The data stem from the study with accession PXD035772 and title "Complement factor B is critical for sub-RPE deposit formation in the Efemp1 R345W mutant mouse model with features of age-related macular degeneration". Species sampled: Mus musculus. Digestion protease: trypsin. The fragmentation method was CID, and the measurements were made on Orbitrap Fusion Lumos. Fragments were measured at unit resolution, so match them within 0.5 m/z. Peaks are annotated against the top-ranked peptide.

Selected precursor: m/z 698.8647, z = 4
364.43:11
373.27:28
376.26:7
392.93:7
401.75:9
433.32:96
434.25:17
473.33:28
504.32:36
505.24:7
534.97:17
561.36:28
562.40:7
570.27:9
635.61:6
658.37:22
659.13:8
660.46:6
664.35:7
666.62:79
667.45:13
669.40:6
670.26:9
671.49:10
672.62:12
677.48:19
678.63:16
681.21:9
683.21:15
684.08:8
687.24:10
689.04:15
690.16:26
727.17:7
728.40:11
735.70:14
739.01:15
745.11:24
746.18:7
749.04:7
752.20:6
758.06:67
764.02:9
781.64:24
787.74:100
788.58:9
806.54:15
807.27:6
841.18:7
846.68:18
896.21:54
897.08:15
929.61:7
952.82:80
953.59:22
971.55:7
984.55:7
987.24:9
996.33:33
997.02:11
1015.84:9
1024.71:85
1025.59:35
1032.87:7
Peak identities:
y1: 376.26
y2: 433.32
y3: 504.32
y4: 561.36
y7 2+: 401.75
b13 2+: 670.26
b16 2+: 846.68
b17 2+: 896.21
b18 2+: 952.82
b19 2+: 996.33
b20 2+: 1024.71
b25 3+: 806.54
y6-NH3: 728.40
y9-H2O: 984.55
b6-H2O: 681.21
b24 3+ or b15-H2O 2+: 787.74
y2 isotope: 434.25
y3 isotope: 505.24
ID: (+42.01)-M(+15.99)EAATHQVGMAGPRPVVLSGPSGAGK(+229.16) (prob. 50%); alternatively (+42.01)-MEAATHQVGM(+15.99)AGPRPVVLSGPSGAGK(+229.16) (prob. 40%)
These differ only in where the modification sits.
From protein: Guanylate kinase (Guk1, E9Q7K1)
Residues: 1-26
Organism: Mus musculus
Observed mass: 2791.430 Da